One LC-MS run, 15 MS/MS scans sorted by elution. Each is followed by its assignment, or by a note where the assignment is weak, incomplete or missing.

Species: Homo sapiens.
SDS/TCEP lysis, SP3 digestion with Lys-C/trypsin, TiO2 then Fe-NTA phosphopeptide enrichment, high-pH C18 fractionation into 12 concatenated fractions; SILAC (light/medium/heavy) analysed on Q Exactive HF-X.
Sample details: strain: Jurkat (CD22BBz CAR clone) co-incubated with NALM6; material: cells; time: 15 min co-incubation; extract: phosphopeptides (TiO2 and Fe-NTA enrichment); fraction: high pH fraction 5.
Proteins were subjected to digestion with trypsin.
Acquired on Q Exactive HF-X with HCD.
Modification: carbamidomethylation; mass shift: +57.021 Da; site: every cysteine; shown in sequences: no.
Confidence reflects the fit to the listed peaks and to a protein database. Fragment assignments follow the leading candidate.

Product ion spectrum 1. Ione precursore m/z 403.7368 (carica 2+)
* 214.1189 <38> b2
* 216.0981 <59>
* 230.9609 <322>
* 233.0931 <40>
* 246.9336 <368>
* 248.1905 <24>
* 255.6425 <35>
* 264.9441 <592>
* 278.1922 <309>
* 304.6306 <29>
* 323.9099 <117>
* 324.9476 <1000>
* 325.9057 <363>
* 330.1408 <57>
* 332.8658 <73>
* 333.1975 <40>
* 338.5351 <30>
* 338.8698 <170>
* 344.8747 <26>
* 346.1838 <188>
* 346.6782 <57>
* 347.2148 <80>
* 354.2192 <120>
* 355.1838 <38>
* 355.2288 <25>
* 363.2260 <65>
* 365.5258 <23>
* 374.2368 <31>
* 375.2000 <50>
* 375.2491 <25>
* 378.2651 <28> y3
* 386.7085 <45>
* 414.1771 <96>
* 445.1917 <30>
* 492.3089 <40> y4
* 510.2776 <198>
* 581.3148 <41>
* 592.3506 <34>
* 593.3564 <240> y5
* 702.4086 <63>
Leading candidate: NVTNNLK[+4.0251] (possible, 45%)
Observed mass: 805.459 Da

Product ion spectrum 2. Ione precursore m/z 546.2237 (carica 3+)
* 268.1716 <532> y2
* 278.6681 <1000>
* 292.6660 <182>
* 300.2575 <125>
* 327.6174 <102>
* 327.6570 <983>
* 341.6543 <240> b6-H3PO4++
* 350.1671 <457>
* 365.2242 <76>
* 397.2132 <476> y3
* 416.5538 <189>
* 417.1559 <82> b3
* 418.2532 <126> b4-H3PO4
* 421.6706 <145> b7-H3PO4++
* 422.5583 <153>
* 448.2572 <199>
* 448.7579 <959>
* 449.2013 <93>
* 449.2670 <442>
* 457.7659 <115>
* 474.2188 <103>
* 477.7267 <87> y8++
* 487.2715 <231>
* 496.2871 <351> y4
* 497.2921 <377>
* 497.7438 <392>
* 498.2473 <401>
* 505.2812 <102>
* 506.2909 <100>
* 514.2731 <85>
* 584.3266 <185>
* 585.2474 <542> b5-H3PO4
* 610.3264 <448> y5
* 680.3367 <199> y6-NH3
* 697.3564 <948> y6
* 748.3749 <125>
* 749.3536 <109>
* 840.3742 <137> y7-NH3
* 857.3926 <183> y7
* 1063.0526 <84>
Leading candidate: SR[+6.0201]S[+79.9663]VS[+79.9663]PCSNVESR[+6.0201] (possible, 50%); alternatively S[+79.9663]R[+6.0201]SVS[+79.9663]PCSNVESR[+6.0201] (possible, 45%)
The fragments leave the site open.
Protein's organism: Homo sapiens
Observed mass: 1635.649 Da

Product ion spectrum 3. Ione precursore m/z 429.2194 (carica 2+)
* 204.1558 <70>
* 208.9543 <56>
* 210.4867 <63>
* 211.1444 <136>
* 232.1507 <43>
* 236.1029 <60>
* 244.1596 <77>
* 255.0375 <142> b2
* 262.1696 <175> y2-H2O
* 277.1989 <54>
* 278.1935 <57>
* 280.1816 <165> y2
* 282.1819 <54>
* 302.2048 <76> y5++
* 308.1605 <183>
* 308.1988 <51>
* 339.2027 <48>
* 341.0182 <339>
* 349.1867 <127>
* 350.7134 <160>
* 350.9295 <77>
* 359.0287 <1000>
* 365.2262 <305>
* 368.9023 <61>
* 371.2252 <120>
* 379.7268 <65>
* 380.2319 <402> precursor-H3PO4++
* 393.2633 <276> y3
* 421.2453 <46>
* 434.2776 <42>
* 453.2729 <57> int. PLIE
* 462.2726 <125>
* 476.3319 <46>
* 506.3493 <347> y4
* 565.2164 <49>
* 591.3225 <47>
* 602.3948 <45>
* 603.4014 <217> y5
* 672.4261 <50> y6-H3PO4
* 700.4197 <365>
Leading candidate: SS[+79.9663]PLIEK[+4.0251] (likely, 65%); alternatively S[+79.9663]SPLIEK[+4.0251] (unlikely, 35%)
The fragments leave the site open.
Observed mass: 856.424 Da

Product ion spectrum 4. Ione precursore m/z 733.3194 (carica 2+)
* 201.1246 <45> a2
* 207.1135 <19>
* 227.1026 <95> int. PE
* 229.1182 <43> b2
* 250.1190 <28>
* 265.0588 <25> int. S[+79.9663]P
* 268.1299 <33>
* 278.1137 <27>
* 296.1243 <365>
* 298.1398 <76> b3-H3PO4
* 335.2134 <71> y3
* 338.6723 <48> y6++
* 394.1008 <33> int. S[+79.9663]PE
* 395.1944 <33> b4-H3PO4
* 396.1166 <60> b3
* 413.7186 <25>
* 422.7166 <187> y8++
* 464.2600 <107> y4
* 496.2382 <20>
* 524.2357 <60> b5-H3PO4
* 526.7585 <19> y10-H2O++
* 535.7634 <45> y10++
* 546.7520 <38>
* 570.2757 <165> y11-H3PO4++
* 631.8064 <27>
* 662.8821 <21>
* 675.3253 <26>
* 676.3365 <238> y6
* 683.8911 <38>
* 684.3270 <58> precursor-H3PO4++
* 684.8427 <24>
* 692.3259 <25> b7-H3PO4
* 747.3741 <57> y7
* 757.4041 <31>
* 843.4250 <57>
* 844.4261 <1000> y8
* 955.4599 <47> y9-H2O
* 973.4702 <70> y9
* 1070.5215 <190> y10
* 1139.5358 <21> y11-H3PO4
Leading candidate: DLS[+79.9663]PEPAPDEGPR[+6.0201] (confident, 99%)
PTMs: phosphorylation on S3 and a heavy SILAC label on R13
Precursor mass error: +0.9 ppm
Matched intensity: 78%
Protein's organism: Homo sapiens
Observed mass: 1464.624 Da
Order not shown by the fragments: D1-L2, P8-D9, G11-R13

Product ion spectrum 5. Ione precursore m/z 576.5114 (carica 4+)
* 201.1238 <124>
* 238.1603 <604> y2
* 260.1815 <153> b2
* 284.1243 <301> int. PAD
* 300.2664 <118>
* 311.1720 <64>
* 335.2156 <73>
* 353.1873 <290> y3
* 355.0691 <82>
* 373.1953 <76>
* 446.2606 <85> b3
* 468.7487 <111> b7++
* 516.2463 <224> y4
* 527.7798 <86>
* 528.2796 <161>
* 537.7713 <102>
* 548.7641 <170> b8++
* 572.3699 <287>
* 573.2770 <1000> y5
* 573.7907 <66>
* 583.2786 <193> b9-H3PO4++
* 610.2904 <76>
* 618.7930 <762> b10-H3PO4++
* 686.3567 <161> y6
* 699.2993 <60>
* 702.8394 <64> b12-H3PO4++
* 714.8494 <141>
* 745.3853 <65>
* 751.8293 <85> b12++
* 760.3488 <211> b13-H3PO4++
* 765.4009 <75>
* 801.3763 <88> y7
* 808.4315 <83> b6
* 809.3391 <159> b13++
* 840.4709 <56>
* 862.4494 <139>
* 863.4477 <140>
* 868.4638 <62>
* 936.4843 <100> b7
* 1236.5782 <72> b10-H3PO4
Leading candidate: R[+6.0201]PWPQHQCS[+79.9663]APADLGYDGR[+6.0201] (confident, 99%)
PTMs: a heavy SILAC label on R1, phosphorylation on S9 and a heavy SILAC label on R19
Precursor mass error: +1.0 ppm
Matched intensity: 71%
Protein's organism: Homo sapiens
Observed mass: 2302.016 Da
Order not shown by the fragments: R1-P2, P4-H6, S9-A12, G18-R19

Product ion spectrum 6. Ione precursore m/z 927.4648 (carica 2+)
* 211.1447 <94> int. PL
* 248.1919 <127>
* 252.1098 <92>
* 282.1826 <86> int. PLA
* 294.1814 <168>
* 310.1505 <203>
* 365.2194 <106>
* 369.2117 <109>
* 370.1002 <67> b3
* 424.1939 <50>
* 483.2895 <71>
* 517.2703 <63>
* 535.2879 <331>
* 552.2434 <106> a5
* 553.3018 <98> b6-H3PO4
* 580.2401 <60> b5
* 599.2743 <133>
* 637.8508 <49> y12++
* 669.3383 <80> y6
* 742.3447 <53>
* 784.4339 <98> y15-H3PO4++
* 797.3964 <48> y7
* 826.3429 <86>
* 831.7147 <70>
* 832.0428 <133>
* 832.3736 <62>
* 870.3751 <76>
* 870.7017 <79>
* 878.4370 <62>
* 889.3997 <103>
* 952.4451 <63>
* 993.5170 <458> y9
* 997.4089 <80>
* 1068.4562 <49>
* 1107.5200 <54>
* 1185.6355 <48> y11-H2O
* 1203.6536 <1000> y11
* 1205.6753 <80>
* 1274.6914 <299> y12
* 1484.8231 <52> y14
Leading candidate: TST[+79.9663]PLAPLPVQSQSDTK[+4.0251] (likely, 70%); alternatively T[+79.9663]STPLAPLPVQSQSDTK[+4.0251] (unlikely, 10%); alternatively TS[+79.9663]TPLAPLPVQSQSDTK[+4.0251] (unlikely, 10%)
The fragments leave the site open.
Protein's organism: Homo sapiens
Observed mass: 1852.915 Da

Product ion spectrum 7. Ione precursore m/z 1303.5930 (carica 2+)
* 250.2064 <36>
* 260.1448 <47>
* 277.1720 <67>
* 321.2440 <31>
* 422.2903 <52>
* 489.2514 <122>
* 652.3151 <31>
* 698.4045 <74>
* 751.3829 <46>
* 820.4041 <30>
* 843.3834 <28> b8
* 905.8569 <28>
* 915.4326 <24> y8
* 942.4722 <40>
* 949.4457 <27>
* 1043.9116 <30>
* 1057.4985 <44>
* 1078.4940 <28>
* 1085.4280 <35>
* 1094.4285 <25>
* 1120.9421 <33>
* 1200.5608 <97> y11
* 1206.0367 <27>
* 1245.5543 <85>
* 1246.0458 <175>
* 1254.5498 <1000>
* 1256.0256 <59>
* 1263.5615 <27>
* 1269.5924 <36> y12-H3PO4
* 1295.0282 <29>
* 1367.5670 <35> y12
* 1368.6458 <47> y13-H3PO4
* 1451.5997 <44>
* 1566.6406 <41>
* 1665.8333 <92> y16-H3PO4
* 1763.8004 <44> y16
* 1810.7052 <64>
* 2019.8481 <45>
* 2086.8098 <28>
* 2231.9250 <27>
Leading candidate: LTGQQGEEPSLVS[+79.9663]PSTSCGSLTER[+6.0201] (possible, 60%)
Observed mass: 2605.171 Da

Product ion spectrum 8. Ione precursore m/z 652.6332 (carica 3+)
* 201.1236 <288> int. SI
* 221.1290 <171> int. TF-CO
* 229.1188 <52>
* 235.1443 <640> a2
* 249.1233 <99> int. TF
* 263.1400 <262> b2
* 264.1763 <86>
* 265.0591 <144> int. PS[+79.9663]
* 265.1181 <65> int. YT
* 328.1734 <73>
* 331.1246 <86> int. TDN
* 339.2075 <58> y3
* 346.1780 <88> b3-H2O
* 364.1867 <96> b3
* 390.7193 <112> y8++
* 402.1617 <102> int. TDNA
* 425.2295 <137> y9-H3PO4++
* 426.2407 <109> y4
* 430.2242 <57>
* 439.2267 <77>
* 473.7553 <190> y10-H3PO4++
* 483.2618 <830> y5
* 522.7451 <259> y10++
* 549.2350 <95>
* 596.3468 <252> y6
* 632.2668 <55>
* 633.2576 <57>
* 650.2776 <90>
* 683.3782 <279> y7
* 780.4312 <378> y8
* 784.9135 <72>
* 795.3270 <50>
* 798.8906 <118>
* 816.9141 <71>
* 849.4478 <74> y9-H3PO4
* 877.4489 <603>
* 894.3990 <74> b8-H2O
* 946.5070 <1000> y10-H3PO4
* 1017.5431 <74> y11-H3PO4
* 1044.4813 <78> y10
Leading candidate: VYTFTDNAPS[+79.9663]PSIGSASR[+6.0201] (confident, 99%)
PTMs: phosphorylation on S10 and a heavy SILAC label on R18
Precursor mass error: +0.4 ppm
Matched intensity: 79%
Protein's organism: Homo sapiens
Observed mass: 1954.878 Da
Order not shown by the fragments: V1-Y2, F4-A8, P9-S10, A16-R18

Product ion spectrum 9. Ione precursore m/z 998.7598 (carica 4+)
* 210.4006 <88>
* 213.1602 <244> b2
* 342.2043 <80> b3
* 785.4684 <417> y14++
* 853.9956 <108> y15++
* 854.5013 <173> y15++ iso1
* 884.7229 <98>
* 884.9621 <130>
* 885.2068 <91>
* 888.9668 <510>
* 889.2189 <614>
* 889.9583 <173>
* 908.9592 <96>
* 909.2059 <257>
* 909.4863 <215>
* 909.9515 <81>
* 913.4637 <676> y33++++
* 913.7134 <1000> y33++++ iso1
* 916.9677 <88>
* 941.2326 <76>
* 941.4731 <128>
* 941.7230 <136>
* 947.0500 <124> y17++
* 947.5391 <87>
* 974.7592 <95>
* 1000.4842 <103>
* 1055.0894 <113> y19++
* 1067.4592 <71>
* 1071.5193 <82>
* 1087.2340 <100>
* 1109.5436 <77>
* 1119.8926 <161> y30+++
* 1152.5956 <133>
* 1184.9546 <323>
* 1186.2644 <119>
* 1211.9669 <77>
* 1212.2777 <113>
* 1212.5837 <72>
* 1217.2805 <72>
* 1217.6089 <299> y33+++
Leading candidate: VLEPPVPS[+79.9663]R[+6.0201]SESFSNGNSESVHPALQR[+6.0201]PAEPQVPVR[+6.0201] (unlikely, 15%); alternatively VLEPPVPSR[+6.0201]S[+79.9663]ESFSNGNSESVHPALQR[+6.0201]PAEPQVPVR[+6.0201] (unlikely, 15%); alternatively VLEPPVPSR[+6.0201]SES[+79.9663]FSNGNSESVHPALQR[+6.0201]PAEPQVPVR[+6.0201] (unlikely, 15%); alternatively VLEPPVPSR[+6.0201]SESFS[+79.9663]NGNSESVHPALQR[+6.0201]PAEPQVPVR[+6.0201] (unlikely, 10%)
The fragments leave the site open.
Observed mass: 3991.010 Da

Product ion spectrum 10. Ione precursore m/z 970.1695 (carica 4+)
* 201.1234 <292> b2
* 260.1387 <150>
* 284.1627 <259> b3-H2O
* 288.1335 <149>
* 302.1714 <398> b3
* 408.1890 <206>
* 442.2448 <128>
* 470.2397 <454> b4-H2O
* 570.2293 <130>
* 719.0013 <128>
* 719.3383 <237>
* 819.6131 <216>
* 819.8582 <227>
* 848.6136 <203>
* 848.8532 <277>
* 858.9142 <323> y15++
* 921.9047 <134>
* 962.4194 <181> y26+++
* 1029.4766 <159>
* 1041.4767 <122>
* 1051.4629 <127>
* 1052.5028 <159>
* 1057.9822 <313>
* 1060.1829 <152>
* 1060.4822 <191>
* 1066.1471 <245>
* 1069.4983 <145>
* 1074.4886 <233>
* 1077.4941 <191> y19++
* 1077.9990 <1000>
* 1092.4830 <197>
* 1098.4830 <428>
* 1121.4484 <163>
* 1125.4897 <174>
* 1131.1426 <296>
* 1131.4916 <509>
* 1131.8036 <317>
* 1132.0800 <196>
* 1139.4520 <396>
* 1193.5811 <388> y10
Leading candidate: SLTWPPSGS[+79.9663]PSHAGTT[+79.9663]PPENGLSEHPCETEQINAK[+4.0251] (unlikely, 20%); alternatively SLTWPPS[+79.9663]GS[+79.9663]PSHAGTTPPENGLSEHPCETEQINAK[+4.0251] (unlikely, 5%); alternatively SLTWPPSGS[+79.9663]PS[+79.9663]HAGTTPPENGLSEHPCETEQINAK[+4.0251] (unlikely, 5%)
The fragments leave the site open.
Observed mass: 3876.649 Da

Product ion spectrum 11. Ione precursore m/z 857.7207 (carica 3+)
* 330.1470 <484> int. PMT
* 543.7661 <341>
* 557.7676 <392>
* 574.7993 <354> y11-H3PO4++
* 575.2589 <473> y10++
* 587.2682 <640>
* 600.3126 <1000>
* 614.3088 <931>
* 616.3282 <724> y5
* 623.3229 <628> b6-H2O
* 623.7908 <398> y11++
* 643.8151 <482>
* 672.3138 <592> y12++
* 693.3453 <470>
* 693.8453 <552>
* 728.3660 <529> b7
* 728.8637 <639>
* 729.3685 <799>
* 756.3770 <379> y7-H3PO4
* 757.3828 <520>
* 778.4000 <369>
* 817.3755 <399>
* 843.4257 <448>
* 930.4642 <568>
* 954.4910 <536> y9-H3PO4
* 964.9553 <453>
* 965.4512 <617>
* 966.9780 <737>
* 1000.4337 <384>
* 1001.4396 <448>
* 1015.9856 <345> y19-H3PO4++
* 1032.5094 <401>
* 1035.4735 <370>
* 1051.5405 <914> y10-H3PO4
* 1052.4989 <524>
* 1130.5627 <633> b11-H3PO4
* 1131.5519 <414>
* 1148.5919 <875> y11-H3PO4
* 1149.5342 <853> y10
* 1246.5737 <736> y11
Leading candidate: IPMTPTSSFVS[+79.9663]PPPPTAS[+79.9663]PHSNR[+6.0201] (possible, 55%); alternatively IPMTPTS[+79.9663]SFVSPPPPTAS[+79.9663]PHSNR[+6.0201] (unlikely, 15%); alternatively IPMTPTSS[+79.9663]FVSPPPPTAS[+79.9663]PHSNR[+6.0201] (unlikely, 10%)
The fragments leave the site open.
Observed mass: 2570.140 Da

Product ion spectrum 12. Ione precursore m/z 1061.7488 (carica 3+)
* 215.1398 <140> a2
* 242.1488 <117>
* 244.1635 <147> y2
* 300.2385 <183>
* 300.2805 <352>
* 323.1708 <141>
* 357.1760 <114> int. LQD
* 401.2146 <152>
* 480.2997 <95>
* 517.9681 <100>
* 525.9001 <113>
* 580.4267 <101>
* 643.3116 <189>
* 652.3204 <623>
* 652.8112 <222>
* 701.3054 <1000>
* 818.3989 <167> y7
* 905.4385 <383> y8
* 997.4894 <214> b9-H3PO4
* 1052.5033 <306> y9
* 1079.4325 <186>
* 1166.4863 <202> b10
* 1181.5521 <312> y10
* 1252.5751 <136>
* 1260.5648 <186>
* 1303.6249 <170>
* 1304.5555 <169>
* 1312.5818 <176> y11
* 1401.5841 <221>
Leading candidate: LEDS[+79.9663]EVRSVAS[+79.9663]NQS[+79.9663]EMEFSSLQDMPK (possible, 45%); alternatively LEDSEVRS[+79.9663]VAS[+79.9663]NQS[+79.9663]EMEFSSLQDMPK (unlikely, 30%)
The fragments leave the site open.
Observed mass: 3182.225 Da

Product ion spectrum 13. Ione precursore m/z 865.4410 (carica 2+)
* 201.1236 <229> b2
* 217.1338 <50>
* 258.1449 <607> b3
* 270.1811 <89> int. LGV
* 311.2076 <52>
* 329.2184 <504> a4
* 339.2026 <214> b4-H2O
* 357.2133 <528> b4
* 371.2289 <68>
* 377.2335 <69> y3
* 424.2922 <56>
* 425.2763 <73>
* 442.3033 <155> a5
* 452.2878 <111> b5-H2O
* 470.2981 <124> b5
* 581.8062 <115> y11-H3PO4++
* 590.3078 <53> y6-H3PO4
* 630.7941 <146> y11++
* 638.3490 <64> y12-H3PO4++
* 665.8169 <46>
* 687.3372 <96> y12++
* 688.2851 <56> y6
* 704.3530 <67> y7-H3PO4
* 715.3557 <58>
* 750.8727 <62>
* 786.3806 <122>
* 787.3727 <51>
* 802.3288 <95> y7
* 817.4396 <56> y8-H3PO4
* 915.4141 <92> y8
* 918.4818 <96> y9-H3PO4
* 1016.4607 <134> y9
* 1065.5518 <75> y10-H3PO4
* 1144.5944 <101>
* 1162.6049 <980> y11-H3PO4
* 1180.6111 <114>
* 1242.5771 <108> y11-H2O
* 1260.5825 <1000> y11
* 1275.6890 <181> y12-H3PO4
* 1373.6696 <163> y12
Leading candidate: SLGVLPFTLNSGS[+79.9663]PEK[+4.0251] (probable, 85%); alternatively SLGVLPFTLNS[+79.9663]GSPEK[+4.0251] (unlikely, 15%)
The fragments leave the site open.
PTMs: phosphorylation on S13 and a SILAC label on K16
Precursor mass error: +2.2 ppm
Matched intensity: 88%
Protein's organism: Homo sapiens
Observed mass: 1728.867 Da
Order not shown by the fragments: S1-L2, P6-F7, S11-S13, P14-K16

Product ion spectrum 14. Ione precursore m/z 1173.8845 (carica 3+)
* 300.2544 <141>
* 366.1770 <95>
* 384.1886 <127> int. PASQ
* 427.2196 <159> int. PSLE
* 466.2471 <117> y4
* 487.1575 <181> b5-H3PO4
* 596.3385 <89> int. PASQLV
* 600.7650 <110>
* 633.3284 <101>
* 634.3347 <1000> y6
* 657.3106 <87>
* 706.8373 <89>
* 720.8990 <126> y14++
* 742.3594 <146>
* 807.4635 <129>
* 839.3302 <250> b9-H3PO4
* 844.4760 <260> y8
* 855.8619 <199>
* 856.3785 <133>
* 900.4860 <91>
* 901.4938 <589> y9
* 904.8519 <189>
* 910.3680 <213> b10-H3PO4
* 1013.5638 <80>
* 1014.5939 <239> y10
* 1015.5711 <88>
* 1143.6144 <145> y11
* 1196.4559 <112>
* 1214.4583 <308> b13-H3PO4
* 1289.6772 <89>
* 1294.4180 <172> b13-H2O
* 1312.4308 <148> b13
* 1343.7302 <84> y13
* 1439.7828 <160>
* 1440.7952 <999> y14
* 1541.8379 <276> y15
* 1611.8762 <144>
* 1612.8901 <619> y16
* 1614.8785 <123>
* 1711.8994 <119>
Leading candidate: CGEAS[+79.9663]PPSAACGSPASQLVATPSLELGPIPAGEEK[+4.0251] (probable, 85%); alternatively CGEASPPS[+79.9663]AACGSPASQLVATPSLELGPIPAGEEK[+4.0251] (unlikely, 5%)
The fragments leave the site open.
PTMs: phosphorylation on S5 and a SILAC label on K35
Precursor mass error: +1.9 ppm
Matched intensity: 72%
Protein's organism: Homo sapiens
Observed mass: 3518.632 Da
Order not shown by the fragments: C1-S13, P14-V19, S23-L24, P28-I29, P30-A31, G32-K35

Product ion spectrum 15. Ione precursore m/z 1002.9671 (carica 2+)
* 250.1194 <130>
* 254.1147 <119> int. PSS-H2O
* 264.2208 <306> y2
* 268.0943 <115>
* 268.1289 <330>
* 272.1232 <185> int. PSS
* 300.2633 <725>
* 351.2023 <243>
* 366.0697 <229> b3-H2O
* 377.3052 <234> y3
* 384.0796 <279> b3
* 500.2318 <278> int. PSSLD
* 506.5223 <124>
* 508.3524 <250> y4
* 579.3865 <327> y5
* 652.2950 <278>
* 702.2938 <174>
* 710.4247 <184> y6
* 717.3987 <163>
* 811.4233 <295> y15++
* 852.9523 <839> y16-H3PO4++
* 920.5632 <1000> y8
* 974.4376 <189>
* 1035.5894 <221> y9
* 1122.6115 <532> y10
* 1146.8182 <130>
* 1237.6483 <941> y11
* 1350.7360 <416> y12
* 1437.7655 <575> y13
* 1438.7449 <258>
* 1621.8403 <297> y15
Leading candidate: DST[+79.9663]PSSLDSDPLMAMLLK[+4.0251] (likely, 75%); alternatively DS[+79.9663]TPSSLDSDPLMAMLLK[+4.0251] (unlikely, 25%)
The fragments leave the site open.
Protein's organism: Homo sapiens
Observed mass: 2003.920 Da